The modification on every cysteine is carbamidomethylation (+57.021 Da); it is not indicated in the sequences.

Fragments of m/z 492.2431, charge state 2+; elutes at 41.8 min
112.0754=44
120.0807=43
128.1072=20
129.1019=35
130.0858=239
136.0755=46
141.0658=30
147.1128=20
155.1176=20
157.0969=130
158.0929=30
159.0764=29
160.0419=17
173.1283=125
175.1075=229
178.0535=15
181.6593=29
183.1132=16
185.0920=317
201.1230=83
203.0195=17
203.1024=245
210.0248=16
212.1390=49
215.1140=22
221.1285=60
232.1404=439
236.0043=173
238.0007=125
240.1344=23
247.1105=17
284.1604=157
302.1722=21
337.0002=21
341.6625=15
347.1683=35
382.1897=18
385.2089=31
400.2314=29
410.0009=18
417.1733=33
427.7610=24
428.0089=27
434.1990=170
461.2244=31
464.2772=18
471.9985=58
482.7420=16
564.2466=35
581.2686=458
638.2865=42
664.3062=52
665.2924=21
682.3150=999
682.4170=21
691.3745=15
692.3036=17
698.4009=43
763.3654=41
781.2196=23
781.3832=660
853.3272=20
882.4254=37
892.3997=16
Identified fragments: y_2 +GR (232.1404) | y_3 +D (347.1683) | y_4 +S (434.1990) | y_5 +F (581.2686) | y_6 +T (682.3150) | y_6²⁺ (341.6625) | y_7 +V (781.3832) | y_8 +T (882.4254) | b_2 +TT (203.1024) | b_3 +V (302.1722) | y_1-NH3 (158.0929) | y_2-NH3 (215.1140) | y_4-NH3 (417.1733) | y_5-NH3 (564.2466) | y_6-H2O (664.3062) | y_6-NH3 (665.2924) | y_7-H2O²⁺ (382.1897) | b_2-H2O (185.0920) | b_3-H2O (284.1604) | b_4-H2O (385.2089) | a_2 (175.1075) | int TV-CO (173.1283) | int TV-H2O (183.1132) | int TV (201.1230) | F immonium (120.0807)
First choice: TTVTFSDGR 0.99
Modified residues: none
Formula: C41H66N12O16
Protein: Serine protease PepD (pepD, O53896)
Location: 214-222
Measured neutral mass: 982.472 Da

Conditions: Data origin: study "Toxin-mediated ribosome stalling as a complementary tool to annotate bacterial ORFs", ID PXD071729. The sample originates from Mycobacterium tuberculosis H37Rv. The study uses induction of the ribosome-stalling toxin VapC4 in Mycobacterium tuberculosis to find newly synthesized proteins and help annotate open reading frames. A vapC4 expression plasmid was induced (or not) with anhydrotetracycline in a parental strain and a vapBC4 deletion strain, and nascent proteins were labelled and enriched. Proteolysis was carried out with trypsin. Instrument of acquisition: Orbitrap Eclipse.